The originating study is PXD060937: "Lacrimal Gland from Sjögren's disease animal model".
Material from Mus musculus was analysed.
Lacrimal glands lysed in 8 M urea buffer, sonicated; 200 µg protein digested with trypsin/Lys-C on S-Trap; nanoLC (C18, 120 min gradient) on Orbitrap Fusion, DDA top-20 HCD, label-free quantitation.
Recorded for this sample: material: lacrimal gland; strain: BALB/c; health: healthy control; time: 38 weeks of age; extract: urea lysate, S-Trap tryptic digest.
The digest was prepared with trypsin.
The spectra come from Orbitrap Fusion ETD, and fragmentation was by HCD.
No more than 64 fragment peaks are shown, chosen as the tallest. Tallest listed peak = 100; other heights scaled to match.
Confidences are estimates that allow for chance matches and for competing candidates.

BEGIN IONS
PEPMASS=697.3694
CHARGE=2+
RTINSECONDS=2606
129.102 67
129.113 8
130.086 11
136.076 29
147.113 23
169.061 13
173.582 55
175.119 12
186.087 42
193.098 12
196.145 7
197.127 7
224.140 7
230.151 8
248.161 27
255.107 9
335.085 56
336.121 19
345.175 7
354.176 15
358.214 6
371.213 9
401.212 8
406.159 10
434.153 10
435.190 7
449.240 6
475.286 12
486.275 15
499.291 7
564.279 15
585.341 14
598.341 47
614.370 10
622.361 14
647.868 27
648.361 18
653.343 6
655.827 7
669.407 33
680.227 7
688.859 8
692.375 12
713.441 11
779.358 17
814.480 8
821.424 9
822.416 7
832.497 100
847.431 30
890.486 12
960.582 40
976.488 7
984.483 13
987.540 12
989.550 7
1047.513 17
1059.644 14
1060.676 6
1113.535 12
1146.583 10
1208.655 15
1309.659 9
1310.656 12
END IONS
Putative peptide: GQC[Methylthio]VKPLFGAVTK [0.99]
Monoisotopic mass: 1392.7258 Da | Explained intensity: 47% | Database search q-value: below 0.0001 | Protein: Fibrillin-1 (Fbn1, Q61554) | Neutral mass: 1392.724 Da
Ion assignments: 147.113: y1, 248.161: y2, 475.286: y5, 622.361: y6, 832.497: y8, 960.582: y9, 1208.655: y11, 186.087: b2, 335.085: b3, 434.153: b4, 1047.513: b10, 1146.583: b11, 129.102: y1-H2O, 130.086: y1-NH3, 230.151: y2-H2O, 814.480: y8-H2O, 169.061: b2-NH3, 406.159: a4, 688.859: parent-NH3++, 358.214: int(PLF), 486.275: int(PLFGA), 585.341: int(PLFGAV)
Likely interfering peptide: KTDGVYDPVEYEKYPER (3+, m/z 696.67): 175.119: y1, 345.175: b3, 401.212: y3, 564.279: y4, 692.375: y5, 779.358: b7, 984.483: y7